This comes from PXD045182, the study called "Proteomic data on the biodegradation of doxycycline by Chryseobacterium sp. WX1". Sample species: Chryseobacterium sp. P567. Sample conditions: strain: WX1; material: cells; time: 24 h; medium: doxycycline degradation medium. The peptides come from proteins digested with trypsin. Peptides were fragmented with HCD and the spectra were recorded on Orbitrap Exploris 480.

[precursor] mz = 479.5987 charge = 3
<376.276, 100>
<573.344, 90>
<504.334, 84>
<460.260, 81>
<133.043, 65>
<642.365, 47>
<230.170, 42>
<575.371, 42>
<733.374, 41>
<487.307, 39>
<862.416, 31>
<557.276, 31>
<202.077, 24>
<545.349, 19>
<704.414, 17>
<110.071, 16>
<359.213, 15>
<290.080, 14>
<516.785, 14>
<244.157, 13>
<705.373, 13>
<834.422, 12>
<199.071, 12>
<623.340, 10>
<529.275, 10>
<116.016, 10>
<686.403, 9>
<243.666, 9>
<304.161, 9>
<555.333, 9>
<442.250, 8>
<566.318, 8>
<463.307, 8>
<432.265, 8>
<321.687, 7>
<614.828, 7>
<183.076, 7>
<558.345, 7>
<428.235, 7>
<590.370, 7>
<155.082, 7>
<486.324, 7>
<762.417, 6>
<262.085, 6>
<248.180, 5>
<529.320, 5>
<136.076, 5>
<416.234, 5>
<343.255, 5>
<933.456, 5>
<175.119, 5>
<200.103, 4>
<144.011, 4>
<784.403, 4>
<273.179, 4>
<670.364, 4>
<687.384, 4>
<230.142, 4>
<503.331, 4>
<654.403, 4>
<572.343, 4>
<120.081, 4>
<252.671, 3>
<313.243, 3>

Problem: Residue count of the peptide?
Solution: 8 residues in total.

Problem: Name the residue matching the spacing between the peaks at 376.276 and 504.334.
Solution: The match is glutamine (Q): gap 128.058, residue mass 128.059.

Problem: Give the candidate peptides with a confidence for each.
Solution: [TMT6plex]-ETLC[Carbamidomethyl]EAQK[TMT6plex] (0.99)

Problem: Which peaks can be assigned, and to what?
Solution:
133.04	immonium C(cam)
200.10	int. AQ
230.17	tag ion
244.16	y_2-NH3^2
252.67	y_2^2
262.09	int. C[Carbamidomethyl]E-CO
290.08	int. C[Carbamidomethyl]E
359.21	b_1
376.28	y_1
432.27	a_2
442.25	b_2-H2O
460.26	b_2
486.32	y_2-H2O
487.31	y_2-NH3
504.33	y_2
545.35	a_3
555.33	b_3-H2O
558.35	y_3-NH3
573.34	b_3
575.37	y_3
686.40	y_4-H2O
687.38	y_4-NH3
704.41	y_4
733.37	b_4
834.42	a_5
862.42	b_5
933.46	b_6

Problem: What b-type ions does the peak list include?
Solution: b1, b2, b3, b4, b5 and b6.